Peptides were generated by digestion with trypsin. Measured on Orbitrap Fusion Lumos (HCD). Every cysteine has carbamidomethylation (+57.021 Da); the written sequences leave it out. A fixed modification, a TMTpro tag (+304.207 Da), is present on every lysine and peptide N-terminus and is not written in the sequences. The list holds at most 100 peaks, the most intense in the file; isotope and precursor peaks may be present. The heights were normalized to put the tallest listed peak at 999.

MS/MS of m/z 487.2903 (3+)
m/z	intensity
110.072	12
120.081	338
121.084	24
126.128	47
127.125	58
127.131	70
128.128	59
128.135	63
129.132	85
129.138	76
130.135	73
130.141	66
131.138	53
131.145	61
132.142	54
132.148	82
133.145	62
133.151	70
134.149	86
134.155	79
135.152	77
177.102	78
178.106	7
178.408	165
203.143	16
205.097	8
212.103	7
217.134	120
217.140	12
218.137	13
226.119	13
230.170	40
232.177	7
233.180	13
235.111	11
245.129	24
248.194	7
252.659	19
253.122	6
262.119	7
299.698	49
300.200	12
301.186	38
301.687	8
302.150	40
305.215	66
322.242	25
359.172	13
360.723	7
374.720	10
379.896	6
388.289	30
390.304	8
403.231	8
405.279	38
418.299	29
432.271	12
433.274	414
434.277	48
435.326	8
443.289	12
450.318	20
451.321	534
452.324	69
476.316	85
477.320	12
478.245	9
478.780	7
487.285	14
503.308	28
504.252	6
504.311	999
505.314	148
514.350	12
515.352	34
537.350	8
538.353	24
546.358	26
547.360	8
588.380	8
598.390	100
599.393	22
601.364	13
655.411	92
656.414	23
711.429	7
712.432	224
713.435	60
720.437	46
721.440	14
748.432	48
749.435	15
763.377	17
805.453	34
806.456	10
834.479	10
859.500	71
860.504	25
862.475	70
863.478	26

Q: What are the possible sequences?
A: QAPFGGFK
Confidence: almost certain
Runners-up: none in contention

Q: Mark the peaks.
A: 120.081: imm F, 121.084: imm F 13C, 126.128: tag reporter, 127.125: tag reporter, 127.131: tag reporter, 128.128: tag reporter, 128.135: tag reporter, 129.132: tag reporter, 129.138: tag reporter, 130.135: tag reporter, 130.141: tag reporter, 131.138: tag reporter, 131.145: tag reporter, 132.142: tag reporter, 132.148: tag reporter, 133.145: tag reporter, 133.151: tag reporter, 134.149: tag reporter, 134.155: tag reporter, 135.152: tag reporter, 177.102: int. FG-CO, 178.106: int. FG-CO 13C, 205.097: int. FG, 217.134: int. PF-CO, 218.137: int. PF-CO 13C, 245.129: int. PF, 262.119: int. FGG, 299.698: y2++, 300.200: y2++ 13C, 302.150: int. PFG, 305.215: tag ion, 359.172: int. PFGG, 405.279: a1, 433.274: b1, 434.277: b1 13C, 451.321: y1, 452.324: y1 13C, 476.316: a2, 477.320: a2 13C, 478.780: y6++, 504.311: b2, 505.314: b2 13C, 598.390: y2, 599.393: y2 13C, 601.364: b3, 655.411: y3, 656.414: y3 13C, 712.432: y4, 713.435: y4 13C, 720.437: a4, 721.440: a4 13C, 748.432: b4, 749.435: b4 13C, 805.453: b5, 806.456: b5 13C, 834.479: a6, 859.500: y5, 860.504: y5 13C, 862.475: b6, 863.478: b6 13C

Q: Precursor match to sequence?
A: The theoretical m/z is 487.2900, which gives an error of +0.7 ppm.

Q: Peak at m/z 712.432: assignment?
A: The peak at m/z 712.432 is y4: the last 4 residues (GGFK), charge 1+.

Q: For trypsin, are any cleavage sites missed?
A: There are none.